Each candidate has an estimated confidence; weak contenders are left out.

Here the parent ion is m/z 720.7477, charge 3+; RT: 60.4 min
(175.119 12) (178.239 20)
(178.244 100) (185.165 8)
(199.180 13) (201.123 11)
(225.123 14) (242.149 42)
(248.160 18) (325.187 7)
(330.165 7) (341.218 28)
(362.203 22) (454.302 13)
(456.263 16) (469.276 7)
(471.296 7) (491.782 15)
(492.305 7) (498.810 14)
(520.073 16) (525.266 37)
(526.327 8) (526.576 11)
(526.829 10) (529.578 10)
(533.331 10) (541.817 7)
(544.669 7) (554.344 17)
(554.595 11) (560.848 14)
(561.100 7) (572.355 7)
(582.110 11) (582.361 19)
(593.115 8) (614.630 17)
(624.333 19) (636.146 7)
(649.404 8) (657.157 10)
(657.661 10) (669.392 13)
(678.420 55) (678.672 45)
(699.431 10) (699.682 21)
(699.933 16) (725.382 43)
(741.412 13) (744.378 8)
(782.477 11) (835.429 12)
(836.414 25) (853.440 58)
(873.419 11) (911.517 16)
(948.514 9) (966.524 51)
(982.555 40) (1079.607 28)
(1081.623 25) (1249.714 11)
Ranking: {"LQVLQSLEAVLIQTVYNTK": "very high"}
Monoisotopic mass: 2159.2202 Da
Precursor error: +0.5 ppm
Explained intensity: 49%
Cleavages seen: 16 of 18
Taxon: Homo sapiens
Measured neutral mass: 2159.221 Da
Specificity: one end was not made by the enzyme
Fragment ions:
(175.119 12)(unknown) (178.239 20)(unknown)
(178.244 100)(unknown) (185.165 8)(unknown)
(199.180 13)(unknown) (201.123 11)(int. SL)
(225.123 14)(b2-17) (242.149 42)(b2)
(248.160 18)(y2) (325.187 7)(unknown)
(330.165 7)(int. SLE) (341.218 28)(b3)
(362.203 22)(y3) (454.302 13)(b4)
(456.263 16)(unknown) (469.276 7)(int. QVLQ)
(471.296 7)(unknown) (491.782 15)(unknown)
(492.305 7)(unknown) (498.810 14)(unknown)
(520.073 16)(unknown) (525.266 37)(y4)
(526.327 8)(unknown) (526.576 11)(unknown)
(526.829 10)(unknown) (529.578 10)(unknown)
(533.331 10)(unknown) (541.817 7)(unknown)
(544.669 7)(unknown) (554.344 17)(unknown)
(554.595 11)(unknown) (560.848 14)(unknown)
(561.100 7)(unknown) (572.355 7)(unknown)
(582.110 11)(unknown) (582.361 19)(b5)
(593.115 8)(unknown) (614.630 17)(unknown)
(624.333 19)(y5) (636.146 7)(unknown)
(649.404 8)(unknown) (657.157 10)(unknown)
(657.661 10)(unknown) (669.392 13)(b6)
(678.420 55)(unknown) (678.672 45)(unknown)
(699.431 10)(unknown) (699.682 21)(unknown)
(699.933 16)(unknown) (725.382 43)(y6)
(741.412 13)(unknown) (744.378 8)(unknown)
(782.477 11)(b7) (835.429 12)(y7-18)
(836.414 25)(y7-17) (853.440 58)(y7)
(873.419 11)(unknown) (911.517 16)(b8)
(948.514 9)(y8-18) (966.524 51)(y8)
(982.555 40)(b9) (1079.607 28)(y9)
(1081.623 25)(b10) (1249.714 11)(y11)

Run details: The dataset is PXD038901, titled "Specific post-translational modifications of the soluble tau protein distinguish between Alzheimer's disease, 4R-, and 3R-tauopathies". The sample is from Homo sapiens. The sample: material: post mortem brain cortex. Protein cleavage by trypsin. The measurements used Orbitrap Fusion Lumos as the mass spectrometer and HCD for fragmentation.